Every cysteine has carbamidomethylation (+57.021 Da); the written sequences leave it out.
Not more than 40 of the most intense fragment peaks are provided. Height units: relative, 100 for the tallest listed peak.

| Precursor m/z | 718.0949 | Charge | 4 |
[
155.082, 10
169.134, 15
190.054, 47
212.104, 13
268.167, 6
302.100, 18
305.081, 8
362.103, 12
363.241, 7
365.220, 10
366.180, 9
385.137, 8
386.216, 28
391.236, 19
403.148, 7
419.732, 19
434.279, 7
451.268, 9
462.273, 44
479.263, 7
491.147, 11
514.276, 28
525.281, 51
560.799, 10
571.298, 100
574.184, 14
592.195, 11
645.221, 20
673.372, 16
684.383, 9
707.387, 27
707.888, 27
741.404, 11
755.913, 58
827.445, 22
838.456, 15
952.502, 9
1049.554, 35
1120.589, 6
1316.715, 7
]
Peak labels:
* 386.216 = y4
* 514.276 = y6 +GA
* 571.298 = y7 +G
* 684.383 = y8 +L
* 741.404 = y9 +G
* 838.456 = y10 +P
* 419.732 = y10^2
* 952.502 = y12 +GG
* 1049.554 = y13 +P
* 525.281 = y13^2
* 1120.589 = y14 +A
* 560.799 = y14^2
* 1316.715 = y16 +PV
* 707.387 = y17^2 +P
* 755.913 = y18^2 +P
* 190.054 = b1 +[+42.0106]-M[+15.9949]
* 305.081 = b2 +D
* 362.103 = b3 +G
* 491.147 = b4 +E
* 592.195 = b5 +T
* 574.184 = b5-H2O
* 645.221 = b6-H2O
* 155.082 = int GP
* 212.104 = int GGP
* 268.167 = int PVA
* 302.100 = int DGE
* 365.220 = int PPVA
* 366.180 = int PGGPG
* 391.236 = int PVPP
* 403.148 = int DGET
* 462.273 = int PPPVA
* 479.263 = int PVAPGG
* 707.888 = y17^2+i
Peptide call: [+42.0106]-M[+15.9949]DGETAEEQGGPVPPPVAPGGPGLGGAPGGR (secure)
Molecular formula: C121H189N35O44S
Precursor mass error: +5.5 ppm
Intensity explained: 89%
Bond coverage: 17 of 30
Source protein: MAP kinase-activated protein kinase 3 (MAPKAPK3, Q16644)
Position in protein: 1-31
Taxon: Homo sapiens
Precursor neutral mass: 2868.350 Da
Stretches of unproven order: A6-V13, P16-V17, G26-A27, P28-R31

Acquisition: Species of origin: Homo sapiens. Proteolysis: trypsin. Peptides were fragmented with HCD.